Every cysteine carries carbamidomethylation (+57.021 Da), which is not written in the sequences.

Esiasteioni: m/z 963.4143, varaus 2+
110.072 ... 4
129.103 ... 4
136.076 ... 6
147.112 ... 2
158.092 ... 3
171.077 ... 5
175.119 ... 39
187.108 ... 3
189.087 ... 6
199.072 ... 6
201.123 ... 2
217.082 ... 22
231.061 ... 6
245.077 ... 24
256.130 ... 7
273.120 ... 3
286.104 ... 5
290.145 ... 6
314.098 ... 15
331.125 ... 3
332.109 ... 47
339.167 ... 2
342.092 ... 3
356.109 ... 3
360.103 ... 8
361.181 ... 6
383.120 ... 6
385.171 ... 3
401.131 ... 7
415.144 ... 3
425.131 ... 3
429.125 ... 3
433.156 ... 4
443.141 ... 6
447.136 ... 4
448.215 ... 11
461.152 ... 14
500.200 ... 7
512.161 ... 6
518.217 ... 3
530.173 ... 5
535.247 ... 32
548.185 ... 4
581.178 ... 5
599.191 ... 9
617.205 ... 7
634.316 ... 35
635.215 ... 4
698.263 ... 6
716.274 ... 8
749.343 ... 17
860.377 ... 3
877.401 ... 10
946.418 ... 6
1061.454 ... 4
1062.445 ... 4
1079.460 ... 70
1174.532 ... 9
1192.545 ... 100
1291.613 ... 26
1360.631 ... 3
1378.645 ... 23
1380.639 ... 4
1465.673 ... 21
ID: TDDESSVLDSQDVSSADR
Estimated probability: 99%
Elemental formula: C74H120N22O38; Precursor error: +0.3 ppm; Bond coverage: 15 of 17; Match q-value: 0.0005; Neutral mass: 1924.814 Da; Peptide ends: one end was not made by the enzyme; Order not fixed by the main ion series: T1-D2, D9-S10
Fragment ions:
158.09 y1-NH3
175.12 y1
187.11 int(SV)
189.09 a2
199.07 b2-H2O
217.08 b2
231.06 int(DD)
245.08 int(DE)
273.12 y2-NH3
290.15 y2
314.10 b3-H2O
331.13 int(DSQ)
332.11 b3
342.09 int(DDE-H2O)
360.10 int(DDE)
361.18 y3
433.16 a4
443.14 b4-H2O
447.14 int(DDES)
448.22 y4
461.15 b4
518.22 y5-NH3
530.17 b5-H2O
535.25 y5
548.19 b5
617.21 b6-H2O
634.32 y6
635.22 b6
716.27 b7-H2O
749.34 y7
860.38 y8-NH3
877.40 y8
946.42 y9-H2O
1061.45 y10-H2O
1079.46 y10
1174.53 y11-H2O
1192.55 y11
1291.61 y12
1360.63 y13-H2O
1378.65 y13
1465.67 y14

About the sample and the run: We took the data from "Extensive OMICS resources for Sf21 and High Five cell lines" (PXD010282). Species listed for the study: Spodoptera frugiperda and Trichoplusia ni. Sample conditions: strain: Sf21; material: cells; extract: tryptic peptides, high pH reversed-phase prefractionated; method: MaxQuant Andromeda peak list, HCD FTMS. The proteins underwent trypsin digestion. The software merged each recognised isotope cluster into one peak at charge 1.